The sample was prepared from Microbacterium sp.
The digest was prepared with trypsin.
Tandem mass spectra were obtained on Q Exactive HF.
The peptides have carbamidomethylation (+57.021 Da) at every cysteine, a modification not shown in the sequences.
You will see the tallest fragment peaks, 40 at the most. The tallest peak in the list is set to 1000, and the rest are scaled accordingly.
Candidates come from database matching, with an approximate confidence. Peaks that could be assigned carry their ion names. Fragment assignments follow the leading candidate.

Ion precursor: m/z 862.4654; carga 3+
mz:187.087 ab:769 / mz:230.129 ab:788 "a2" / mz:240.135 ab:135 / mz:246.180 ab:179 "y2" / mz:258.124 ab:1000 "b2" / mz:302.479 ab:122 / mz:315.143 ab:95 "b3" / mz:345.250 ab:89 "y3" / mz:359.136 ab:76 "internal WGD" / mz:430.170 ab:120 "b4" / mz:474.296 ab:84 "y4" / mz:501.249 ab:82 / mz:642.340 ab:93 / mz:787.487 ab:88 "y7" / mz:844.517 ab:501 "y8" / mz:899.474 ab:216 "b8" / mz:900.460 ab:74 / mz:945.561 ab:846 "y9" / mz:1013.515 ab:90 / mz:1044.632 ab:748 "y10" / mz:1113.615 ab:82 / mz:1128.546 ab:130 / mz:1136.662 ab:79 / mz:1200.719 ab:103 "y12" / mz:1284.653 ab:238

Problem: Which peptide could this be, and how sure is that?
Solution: AWGDVEKIKENDGVVTGTVIEVVK (99%)

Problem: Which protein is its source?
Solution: 30S ribosomal protein S1 (rpsA, A0ACD4B9M4, Microbacterium maritypicum), residues 114 to 137.

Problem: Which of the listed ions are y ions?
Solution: y2, y3, y4, y7, y8, y9, y10 and y12.